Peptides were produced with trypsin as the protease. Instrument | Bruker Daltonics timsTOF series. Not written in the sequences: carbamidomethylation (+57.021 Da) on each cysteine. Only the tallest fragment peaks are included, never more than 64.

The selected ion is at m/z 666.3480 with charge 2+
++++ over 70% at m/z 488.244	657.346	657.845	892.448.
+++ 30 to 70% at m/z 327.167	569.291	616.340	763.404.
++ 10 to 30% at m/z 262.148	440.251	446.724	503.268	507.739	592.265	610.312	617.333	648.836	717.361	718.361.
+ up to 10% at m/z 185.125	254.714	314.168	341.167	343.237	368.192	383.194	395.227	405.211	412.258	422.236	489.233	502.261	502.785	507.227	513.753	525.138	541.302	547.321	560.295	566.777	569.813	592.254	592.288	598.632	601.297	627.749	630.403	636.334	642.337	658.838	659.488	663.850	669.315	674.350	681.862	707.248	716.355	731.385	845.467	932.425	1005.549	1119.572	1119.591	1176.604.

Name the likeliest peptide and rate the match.
[+42.0106]-LGNIEFKPESR 90%

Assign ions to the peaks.
y(2) 262.148, y(4) 488.244, y(5) 616.340, y(6) 763.404, y(7) 892.448, y(7)^2 446.724, y(8) 1005.549, y(8)^2 503.268, y(9) 1119.572, y(9)^2 560.295, y(10) 1176.604, b(3) 327.167, b(4) 440.251, b(5) 569.291, b(6) 716.355, b(4)-H2O 422.236, a(2) 185.125, p-H2O^2 657.346, p-NH3^2 657.845, EFK internal 405.211, EFKP internal 502.261

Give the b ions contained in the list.
b3, b4, b5 and b6.

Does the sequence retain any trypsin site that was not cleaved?
None.

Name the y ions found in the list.
y2, y4, y5, y6, y7, y8, y9 and y10.

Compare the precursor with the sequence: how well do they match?
By calculation the m/z is 666.3513, which means an error of -5.0 ppm.